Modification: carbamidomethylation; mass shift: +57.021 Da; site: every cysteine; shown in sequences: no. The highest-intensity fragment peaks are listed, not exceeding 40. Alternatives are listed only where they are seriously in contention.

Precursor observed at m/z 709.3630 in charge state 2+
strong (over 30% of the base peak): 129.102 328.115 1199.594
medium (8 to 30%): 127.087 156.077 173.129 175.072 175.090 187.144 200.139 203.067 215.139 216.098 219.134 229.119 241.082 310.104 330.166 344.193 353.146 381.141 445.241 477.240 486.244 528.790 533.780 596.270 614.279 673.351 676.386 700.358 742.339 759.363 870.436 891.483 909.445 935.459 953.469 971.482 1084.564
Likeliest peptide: (pyro)-QESAKSQKTIDSL - 0.99
Modified residues: cyclisation to pyroglutamate on the N-terminus
Calculated mass: 1416.7096 Da
Backbone bonds with an ion: 9 of 12
Observed mass: 1416.711 Da
Residues the ladder does not order: Q1-E2, A4-K5, S12-L13
Fragment ions: y2 at 219.13, y6 at 676.39, y8 at 891.48, b2 at 241.08, b3 at 328.12, b6 at 614.28, b7 at 742.34, b8 at 870.44, b9 at 971.48, b9++ at 486.24, b10 at 1084.56, b11 at 1199.59, b3-H2O at 310.10, b4-H2O at 381.14, b6-H2O at 596.27, b9-H2O at 953.47, b9-H2O++ at 477.24, b10-H2O++ at 533.78, precursor-H2O++ at 700.36, internal DS-CO at 175.07, internal TI-CO at 187.14, internal AK at 200.14, internal DS at 203.07, internal TI at 215.14, internal SQ at 216.10, internal ID at 229.12, internal TID at 330.17, internal KSQ at 344.19, internal SQKT at 445.24

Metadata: Organism(s): Caenorhabditis elegans. Recorded for this sample: strain: syp-4::ha(ie29); gfp::cosa-1(meIs8); genotype: HA-tagged SYP-4, GFP-tagged COSA-1; material: meiotic nuclei from germline; time: young adult (48 hours after L1); medium: peptone-enriched nematode growth medium with E. coli OP50; treatment: bait: anti-HA antibody (SYP-4::HA); extract: anti-HA immunoprecipitation, in-gel digestion. Digestion enzyme: chymotrypsin.